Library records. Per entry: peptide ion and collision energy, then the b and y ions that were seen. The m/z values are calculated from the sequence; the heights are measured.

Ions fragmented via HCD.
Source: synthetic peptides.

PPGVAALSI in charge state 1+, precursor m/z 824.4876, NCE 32
132.102 : 6 "y1+"
195.113 : 7 "b2+"
219.134 : 13 "y2+"
252.134 : 24 "b3+"
332.218 : 2 "y3+"
351.203 : 96 "b4+"
422.240 : 72 "b5+"
474.292 : 1 "y5+"
493.277 : 100 "b6+"
606.361 : 68 "b7+"
630.382 : 2 "y7+"
693.393 : 21 "b8+"
727.435 : 36 "y8+"

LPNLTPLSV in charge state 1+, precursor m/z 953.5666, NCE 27
205.118 : 1 "y2+"
211.144 : 10 "b2+"
325.187 : 21 "b3+"
415.255 : 50 "y4+"
438.271 : 16 "b4+"
516.303 : 16 "y5+"
539.319 : 100 "b5+"
629.387 : 1 "y6+"
636.372 : 4 "b6+"
743.430 : 2 "y7+"
749.456 : 13 "b7+"
836.488 : 8 "b8+"
840.483 : 6 "y8+"

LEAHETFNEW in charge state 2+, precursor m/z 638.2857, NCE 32
205.097 : 100 "y1+"
243.134 : 18 "b2+"
314.171 : 3 "b3+"
334.140 : 6 "y2+"
448.183 : 2 "y3+"
451.230 : 36 "b4+"
471.719 : 5 "b8++"
536.241 : 5 "b9++"
580.273 : 65 "b5+"
681.320 : 51 "b6+"
828.389 : 41 "b7+"
942.432 : 63 "b8+"
1033.437 : 3 "y8+"
1071.474 : 67 "b9+"
1162.480 : 1 "y9+"

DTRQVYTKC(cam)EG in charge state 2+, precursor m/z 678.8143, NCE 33
217.082 : 3 "b2+"
365.113 : 91 "y3+"
373.183 : 9 "b3+"
493.208 : 31 "y4+"
496.762 : 6 "b8++"
501.242 : 12 "b4+"
576.777 : 75 "b9++"
594.255 : 22 "y5+"
600.310 : 44 "b5+"
621.301 : 100 "y10++"
641.298 : 56 "b10++"
757.319 : 16 "y6+"
763.373 : 59 "b6+"
864.421 : 56 "b7+"
992.516 : 97 "b8+"

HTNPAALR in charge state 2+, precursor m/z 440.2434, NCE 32
175.119 : 26 "y1+"
239.114 : 43 "b2+"
264.169 : 4 "y5++"
288.203 : 3 "y2+"
353.157 : 3 "b3+"
359.240 : 4 "y3+"
430.277 : 5 "y4+"
521.247 : 3 "b5+"
527.330 : 69 "y5+"
592.284 : 3 "b6+"
641.373 : 87 "y6+"
742.421 : 100 "y7+"

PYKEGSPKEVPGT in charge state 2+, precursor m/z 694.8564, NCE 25
261.123 : 9 "b2+"
274.140 : 100 "y3+"
373.208 : 4 "y4+"
389.218 : 5 "b3+"
518.261 : 9 "b4+"
558.290 : 10 "b10++"
564.798 : 20 "y11++"
606.817 : 9 "b11++"
635.327 : 10 "b12++"
646.330 : 10 "y12++"
662.314 : 6 "b6+"
727.398 : 10 "y7+"
814.430 : 3 "y8+"
871.452 : 10 "y9+"
1000.495 : 11 "y10+"
1016.505 : 6 "b9+"
1115.573 : 74 "b10+"
1128.589 : 8 "y11+"